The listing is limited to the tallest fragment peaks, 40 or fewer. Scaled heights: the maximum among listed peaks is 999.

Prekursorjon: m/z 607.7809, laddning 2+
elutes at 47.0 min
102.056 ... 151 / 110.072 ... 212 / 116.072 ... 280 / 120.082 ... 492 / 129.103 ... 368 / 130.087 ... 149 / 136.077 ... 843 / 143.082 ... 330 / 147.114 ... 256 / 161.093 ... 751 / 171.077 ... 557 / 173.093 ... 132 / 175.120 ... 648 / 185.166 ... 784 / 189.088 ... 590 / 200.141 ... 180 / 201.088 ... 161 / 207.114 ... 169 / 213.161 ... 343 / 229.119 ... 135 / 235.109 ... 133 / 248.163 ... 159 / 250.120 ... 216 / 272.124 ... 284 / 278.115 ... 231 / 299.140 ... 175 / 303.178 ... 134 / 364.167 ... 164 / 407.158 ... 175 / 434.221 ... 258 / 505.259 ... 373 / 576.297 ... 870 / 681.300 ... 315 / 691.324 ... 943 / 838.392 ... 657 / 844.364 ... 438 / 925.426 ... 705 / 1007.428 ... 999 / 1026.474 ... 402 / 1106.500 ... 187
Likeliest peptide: TSTSFDAAMQR
Certainty: almost certain
Runners-up: -
Modified residues: none
Chemical formula: C49H79N15O19S
Bonds covered: 9 of 10
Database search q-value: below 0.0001
Protein match: Pyrimidine-specific carbamoyl phosphate synthase-aspartate carbamoyl transferase (URA2, A0A1D8PTD1)
Organism: Candida albicans
Precursor neutral mass: 1213.547 Da
Residues the ladder does not order: T1-S2
Labelled peaks:
102.056 ... 151 ? / 110.072 ... 212 ? / 116.072 ... 280 ? / 120.082 ... 492 immonium F / 129.103 ... 368 ? / 130.087 ... 149 ? / 136.077 ... 843 ? / 143.082 ... 330 AA internal / 147.114 ... 256 ? / 161.093 ... 751 a2 / 171.077 ... 557 b2-H2O / 173.093 ... 132 ? / 175.120 ... 648 y1 / 185.166 ... 784 ? / 189.088 ... 590 b2 / 200.141 ... 180 ? / 201.088 ... 161 ? / 207.114 ... 169 SF-CO internal / 213.161 ... 343 ? / 229.119 ... 135 ? / 235.109 ... 133 SF internal / 248.163 ... 159 ? / 250.120 ... 216 ? / 272.124 ... 284 b3-H2O / 278.115 ... 231 ? / 299.140 ... 175 ? / 303.178 ... 134 y2 / 364.167 ... 164 ? / 407.158 ... 175 ? / 434.221 ... 258 y3 / 505.259 ... 373 y4 / 576.297 ... 870 y5 / 681.300 ... 315 ? / 691.324 ... 943 y6 / 838.392 ... 657 y7 / 844.364 ... 438 ? / 925.426 ... 705 y8 / 1007.428 ... 999 ? / 1026.474 ... 402 y9 / 1106.500 ... 187 ?

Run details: The specimen is from Candida albicans. Sample conditions: material: isolated mitochondria; extract: FASP trypsin digest. Digested with trypsin. Measured on LTQ Orbitrap Elite (HCD).